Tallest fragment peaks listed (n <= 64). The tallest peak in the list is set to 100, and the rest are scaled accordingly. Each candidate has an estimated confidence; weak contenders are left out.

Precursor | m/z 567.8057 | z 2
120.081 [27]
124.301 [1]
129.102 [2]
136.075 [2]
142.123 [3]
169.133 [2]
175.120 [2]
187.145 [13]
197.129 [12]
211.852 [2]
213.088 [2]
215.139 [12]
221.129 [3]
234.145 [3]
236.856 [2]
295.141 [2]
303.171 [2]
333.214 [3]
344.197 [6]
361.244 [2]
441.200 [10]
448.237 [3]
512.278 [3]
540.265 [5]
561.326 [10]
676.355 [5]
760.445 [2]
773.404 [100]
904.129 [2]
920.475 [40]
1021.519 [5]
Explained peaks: 234.145 -> y2 +SK; 333.214 -> y3 +V; 448.237 -> y4 +D; 561.326 -> y5 +L; 676.355 -> y6 +D; 773.404 -> y7 +P; 920.475 -> y8 +F; 1021.519 -> y9 +T; 215.139 -> b2 +LT; 129.102 -> y1-H2O; 197.129 -> b2-H2O; 344.197 -> b3-H2O; 187.145 -> a2; 213.088 -> int PD; 441.200 -> int PDLD; 540.265 -> int PDLDV; 120.081 -> imm F
Likeliest peptide: LTFPDLDVSK, 99%
Modified residues: none
Bonds covered: 8 of 9
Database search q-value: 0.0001
Species: Trichoplusia ni
Residues whose order the peaks leave open: S9-K10

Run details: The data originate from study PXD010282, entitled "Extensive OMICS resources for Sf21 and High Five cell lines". The study's record names Spodoptera frugiperda and Trichoplusia ni. Conditions of this sample: strain: High Five; material: cells; extract: tryptic peptides, high pH reversed-phase prefractionated; method: MaxQuant Andromeda peak list, HCD FTMS. Cleaved with trypsin. Multiply charged fragments may be listed at their singly charged m/z, since the data were charge-deconvoluted.